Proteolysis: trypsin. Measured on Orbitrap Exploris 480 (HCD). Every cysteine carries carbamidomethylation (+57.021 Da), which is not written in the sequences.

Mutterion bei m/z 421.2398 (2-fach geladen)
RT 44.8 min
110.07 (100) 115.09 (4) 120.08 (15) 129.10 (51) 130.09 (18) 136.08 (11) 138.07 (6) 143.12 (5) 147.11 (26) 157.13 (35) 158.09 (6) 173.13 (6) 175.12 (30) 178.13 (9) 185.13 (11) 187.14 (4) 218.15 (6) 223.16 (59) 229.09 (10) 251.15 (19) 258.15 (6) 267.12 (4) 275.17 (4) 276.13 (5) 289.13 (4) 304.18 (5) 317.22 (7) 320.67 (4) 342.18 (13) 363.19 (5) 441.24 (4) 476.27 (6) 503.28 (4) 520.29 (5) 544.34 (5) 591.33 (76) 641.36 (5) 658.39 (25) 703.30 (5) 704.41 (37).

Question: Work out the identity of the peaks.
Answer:
* 110.07 = imm(H)
* 157.13 = IA-28 internal
* 158.09 = y(1)-17
* 175.12 = y(1)
* 185.13 = IA internal
* 223.16 = a(2)
* 251.15 = b(2)
* 289.13 = y(2)-17
* 304.18 = b(3)-18
* 520.29 = y(4)
* 591.33 = y(5)
* 704.41 = y(6)

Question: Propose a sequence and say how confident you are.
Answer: HIALTMR
Reliability: near certain

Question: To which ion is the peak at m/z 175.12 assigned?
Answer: m/z 175.12 = y(1); the last residue (R), charge 1+.